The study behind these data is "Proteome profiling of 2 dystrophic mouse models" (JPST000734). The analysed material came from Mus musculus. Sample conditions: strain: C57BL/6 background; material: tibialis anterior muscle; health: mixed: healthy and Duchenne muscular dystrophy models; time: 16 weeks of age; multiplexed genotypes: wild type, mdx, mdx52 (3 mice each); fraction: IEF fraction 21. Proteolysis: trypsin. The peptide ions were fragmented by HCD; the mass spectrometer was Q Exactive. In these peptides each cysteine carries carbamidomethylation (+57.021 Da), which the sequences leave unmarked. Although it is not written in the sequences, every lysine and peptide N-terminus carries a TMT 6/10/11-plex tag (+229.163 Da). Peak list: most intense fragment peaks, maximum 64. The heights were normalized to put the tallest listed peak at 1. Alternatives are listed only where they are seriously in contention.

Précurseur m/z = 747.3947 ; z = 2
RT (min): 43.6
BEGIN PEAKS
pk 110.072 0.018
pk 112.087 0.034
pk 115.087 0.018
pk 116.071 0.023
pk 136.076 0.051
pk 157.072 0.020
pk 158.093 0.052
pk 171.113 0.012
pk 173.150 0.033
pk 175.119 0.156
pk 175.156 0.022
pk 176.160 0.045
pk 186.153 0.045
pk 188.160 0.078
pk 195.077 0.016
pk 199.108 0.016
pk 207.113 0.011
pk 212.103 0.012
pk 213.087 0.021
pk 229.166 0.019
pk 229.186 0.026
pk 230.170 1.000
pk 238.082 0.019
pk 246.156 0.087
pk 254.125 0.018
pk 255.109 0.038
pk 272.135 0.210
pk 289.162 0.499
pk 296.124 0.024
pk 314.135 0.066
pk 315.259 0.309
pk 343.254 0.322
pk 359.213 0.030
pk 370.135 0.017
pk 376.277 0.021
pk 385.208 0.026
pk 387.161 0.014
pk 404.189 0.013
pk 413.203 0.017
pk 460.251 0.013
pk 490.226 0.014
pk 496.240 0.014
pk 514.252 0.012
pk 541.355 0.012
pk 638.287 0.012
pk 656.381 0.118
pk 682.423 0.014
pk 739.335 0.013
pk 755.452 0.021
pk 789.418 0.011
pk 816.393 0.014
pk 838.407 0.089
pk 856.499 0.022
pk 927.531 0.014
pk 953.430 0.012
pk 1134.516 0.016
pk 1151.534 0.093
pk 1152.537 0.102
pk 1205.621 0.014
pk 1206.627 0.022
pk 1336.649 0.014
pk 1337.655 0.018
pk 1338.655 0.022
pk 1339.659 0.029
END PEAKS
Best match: LPTDVTAYDNR
Confidence: 99%
Runners-up: n/a
Modified residues: only the fixed ones | Chemical formula: C62[13C]4H105N16[15N]O22 | Calculated mass: 1492.7725 Da | Intensity explained: 80% | Cleavages seen: 9 of 10 | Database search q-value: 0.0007 | Protein: NudC domain-containing protein 1 (Nudcd1, Q6PIP5) | Position in protein: 103-113 | Taxon: Mus musculus | Residues whose order the peaks leave open: P2-T3
Assignments: intact tag = 230.170, y2 = 289.162, b1 = 343.254, a1 = 315.259, y2-NH3 = 272.135, y1 = 175.119, b4 = 656.381, y10 isotope = 1152.537, y10 = 1151.534, y7 = 838.407, int(PTD) = 314.135, y1-NH3 = 158.093, immonium Y = 136.076, immonium R-NH3 = 112.087, int(PTD-H2O) = 296.124, b6 = 856.499, b5 = 755.452, int(PTDV) = 413.203, int(PT) = 199.108, y10-NH3 = 1134.516, b7 = 927.531, y3-NH3 = 387.161, b9 = 1205.621, y6 = 739.335, y3 = 404.189, y5 = 638.287, y8 = 953.430, b3 = 541.355, int(PT-CO) = 171.113, int(PTDVT) = 514.252